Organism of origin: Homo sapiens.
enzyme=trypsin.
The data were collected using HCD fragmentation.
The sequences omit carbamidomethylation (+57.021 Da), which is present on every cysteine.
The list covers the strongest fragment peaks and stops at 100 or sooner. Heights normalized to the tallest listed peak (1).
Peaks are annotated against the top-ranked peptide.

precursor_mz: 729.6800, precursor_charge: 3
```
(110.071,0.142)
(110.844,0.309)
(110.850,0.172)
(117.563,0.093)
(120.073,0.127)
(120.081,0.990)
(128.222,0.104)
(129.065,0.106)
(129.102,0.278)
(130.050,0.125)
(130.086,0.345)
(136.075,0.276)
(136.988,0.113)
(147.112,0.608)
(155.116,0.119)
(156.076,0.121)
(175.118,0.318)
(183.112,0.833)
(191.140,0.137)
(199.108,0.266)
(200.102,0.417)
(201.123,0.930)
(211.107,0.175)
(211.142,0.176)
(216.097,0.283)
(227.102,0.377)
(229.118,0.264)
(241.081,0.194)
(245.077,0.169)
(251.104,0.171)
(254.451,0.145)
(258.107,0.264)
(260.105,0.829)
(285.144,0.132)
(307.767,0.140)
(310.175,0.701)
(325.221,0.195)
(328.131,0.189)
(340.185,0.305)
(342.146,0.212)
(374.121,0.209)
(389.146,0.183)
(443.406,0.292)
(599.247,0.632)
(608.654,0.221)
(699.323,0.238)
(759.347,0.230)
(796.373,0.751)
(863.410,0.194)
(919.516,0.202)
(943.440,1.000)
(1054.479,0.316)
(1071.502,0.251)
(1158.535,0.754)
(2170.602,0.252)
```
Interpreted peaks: [(147.112, "y1 +K"), (310.175, "y2 +Y"), (796.373, "y6"), (943.440, "y7 +F"), (1071.502, "y8 +Q"), (1158.535, "y9 +S"), (229.118, "b2 +EV"), (129.102, "y1-H2O"), (130.086, "y1-NH3"), (1054.479, "y8-NH3"), (211.107, "b2-H2O"), (342.146, "b3-H2O"), (599.247, "b5-H2O"), (201.123, "a2"), (200.102, "internal AQ"), (216.097, "internal SQ"), (245.077, "internal DE"), (258.107, "internal QE"), (260.105, "internal MQ"), (374.121, "internal DEE"), (389.146, "internal MQE"), (120.081, "immonium F"), (136.075, "immonium Y")]
Interpretation: EVMQEVAQLSQFDEELYK selected as M+1 [strong, 90%]
Mods: none; Elemental formula: C96H148N22O34S; Intensity explained: 62%; Cleavages seen: 7 of 17; Neutral mass: 2186.018 Da (M+1 peak); Residues whose order the peaks leave open: E1-V2, M3-L9, D13-L16